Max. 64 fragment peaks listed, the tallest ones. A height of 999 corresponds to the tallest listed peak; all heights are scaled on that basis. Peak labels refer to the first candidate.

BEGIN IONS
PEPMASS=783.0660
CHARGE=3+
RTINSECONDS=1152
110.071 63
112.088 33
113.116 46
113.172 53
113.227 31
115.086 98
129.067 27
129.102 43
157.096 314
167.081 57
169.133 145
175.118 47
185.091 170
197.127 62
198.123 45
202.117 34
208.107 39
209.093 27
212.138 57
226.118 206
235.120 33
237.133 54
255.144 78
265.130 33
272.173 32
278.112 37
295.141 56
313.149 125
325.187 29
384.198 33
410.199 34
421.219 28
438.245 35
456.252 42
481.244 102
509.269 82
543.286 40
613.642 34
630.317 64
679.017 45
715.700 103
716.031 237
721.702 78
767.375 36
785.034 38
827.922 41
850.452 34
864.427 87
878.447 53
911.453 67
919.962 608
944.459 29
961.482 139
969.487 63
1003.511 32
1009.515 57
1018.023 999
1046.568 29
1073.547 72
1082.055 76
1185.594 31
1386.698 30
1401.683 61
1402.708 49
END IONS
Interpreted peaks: y1 +R 175.118, y2 +P 272.173, y4 +PS 456.252, y5 +S 543.286, y6 +S 630.317, y7 +H 767.375, y8 +P 864.427, y9 +P 961.482, y9²⁺ 481.244, y13 1401.683, y15²⁺ +PR 827.922, y17²⁺ +PS 919.962, y18²⁺ +V 969.487, y19²⁺ +P 1018.023, y19³⁺ 679.017, y20²⁺ +Q 1082.055, y20³⁺ 721.702, b2 +SP 185.091, b3 +Q 313.149, b4 +P 410.199, b5 +V 509.269, b13 1386.698, y2-NH3 255.144, y4-H2O 438.245, y9-NH3 944.459, y17-NH3²⁺ 911.453, y19-NH3²⁺ 1009.515, y20-NH3²⁺ 1073.547, b2-H2O 167.081, b3-H2O 295.141, a2 157.096, internal PV-CO 169.133, internal PV 197.127, internal PQ-CO 198.123, internal PQ 226.118, internal PH 235.120, internal QPV 325.187, imm(H) 110.071, imm(R-NH3) 112.088
Likeliest peptide: SPQPVPSPRPQSQPPHSSPSPR (prob. 99%)
PTMs: none
Precursor error: -2.9 ppm
Backbone bonds with an ion: 14 of 21
Protein match: Histone acetyltransferase p300 (EP300, Q09472)
Position in protein: 2309-2330
Order taken from the database: S1-P2, P6-S7, P8-R9, P10-Q13, P19-S20

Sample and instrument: The sample analysed here came from Homo sapiens. Recorded for this sample: strain: Expi293F; material: purified recombinant PBAF complex bound to acetylated nucleosome; treatment: DSS cross-linking with ADP-BeF3. Cleavage enzyme: trypsin. Instrument: Q Exactive; fragmentation: HCD.